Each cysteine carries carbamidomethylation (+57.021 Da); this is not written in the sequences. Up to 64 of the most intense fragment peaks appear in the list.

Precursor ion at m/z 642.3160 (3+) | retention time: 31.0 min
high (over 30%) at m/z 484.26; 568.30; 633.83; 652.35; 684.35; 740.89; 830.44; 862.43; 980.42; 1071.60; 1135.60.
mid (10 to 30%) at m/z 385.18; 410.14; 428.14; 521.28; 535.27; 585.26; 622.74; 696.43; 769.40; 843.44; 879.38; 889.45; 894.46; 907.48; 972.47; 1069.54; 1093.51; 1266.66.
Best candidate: SNGGELTMGAIEKM[Oxidation]ELTK [0.90]
Calculated monoisotopic mass: 1923.9282 Da
Mass error: -1.0 ppm
Explained intensity: 60%
Backbone bonds with an ion: 6 of 17
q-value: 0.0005
Interpreted peaks: b5-17 = 428.14; y10(2+) = 568.30; y11(2+) = 633.83; y12-64(2+) = 652.35; y12(2+) = 684.35; y13(2+) = 740.89; y16(2+) = 862.43; y7 = 894.46; y10-64 = 1071.60; y10 = 1135.60; y11 = 1266.66

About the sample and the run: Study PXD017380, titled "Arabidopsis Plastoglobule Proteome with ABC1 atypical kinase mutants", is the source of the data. organism=Arabidopsis thaliana. Sample details: strain: Col-0; time: 2.5 weeks growth; medium: soil, 16 hour photoperiod. Proteins were cut into peptides with trypsin. Instrument: Q Exactive.